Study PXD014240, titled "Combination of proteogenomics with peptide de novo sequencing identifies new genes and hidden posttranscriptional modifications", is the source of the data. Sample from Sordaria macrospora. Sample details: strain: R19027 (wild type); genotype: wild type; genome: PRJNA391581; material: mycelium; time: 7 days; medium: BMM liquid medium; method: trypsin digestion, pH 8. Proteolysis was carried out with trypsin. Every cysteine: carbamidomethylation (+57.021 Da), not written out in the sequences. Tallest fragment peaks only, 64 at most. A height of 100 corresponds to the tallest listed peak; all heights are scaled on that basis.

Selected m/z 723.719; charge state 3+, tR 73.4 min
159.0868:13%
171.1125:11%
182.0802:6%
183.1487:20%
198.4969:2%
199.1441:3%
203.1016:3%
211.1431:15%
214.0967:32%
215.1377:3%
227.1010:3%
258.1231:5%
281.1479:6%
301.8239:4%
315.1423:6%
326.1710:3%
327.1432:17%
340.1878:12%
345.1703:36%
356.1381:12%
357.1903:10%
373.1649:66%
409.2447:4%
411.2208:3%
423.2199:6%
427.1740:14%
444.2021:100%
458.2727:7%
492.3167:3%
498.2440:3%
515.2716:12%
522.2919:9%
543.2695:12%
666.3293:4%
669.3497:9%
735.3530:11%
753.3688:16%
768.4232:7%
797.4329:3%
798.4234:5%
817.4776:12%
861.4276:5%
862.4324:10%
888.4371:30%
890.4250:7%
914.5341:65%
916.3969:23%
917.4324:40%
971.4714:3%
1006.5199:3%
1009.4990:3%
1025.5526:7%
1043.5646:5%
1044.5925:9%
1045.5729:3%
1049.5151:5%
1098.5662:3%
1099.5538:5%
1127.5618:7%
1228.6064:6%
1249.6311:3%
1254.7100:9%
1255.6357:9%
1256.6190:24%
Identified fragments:
| m/z | ion |
|---|---|
| 409.2447 | y7^2 |
| 492.3167 | y4 |
| 498.2440 | b8-H2O^2 |
| 522.2919 | y9^2 |
| 666.3293 | b5 |
| 735.3530 | b6-H2O |
| 753.3688 | b6 |
| 817.4776 | y7 |
| 914.5341 | y8 |
| 1025.5526 | y9-H2O |
| 1043.5646 | y9 |
Possible sequences: {"FRFSQSYPIEPPEVVFVK": "90%"}
Mods: none | Chemical formula: C105H153N23O27 | Monoisotopic mass: 2168.1306 Da | Bonds covered: 6 of 17 | Taxon: Sordaria macrospora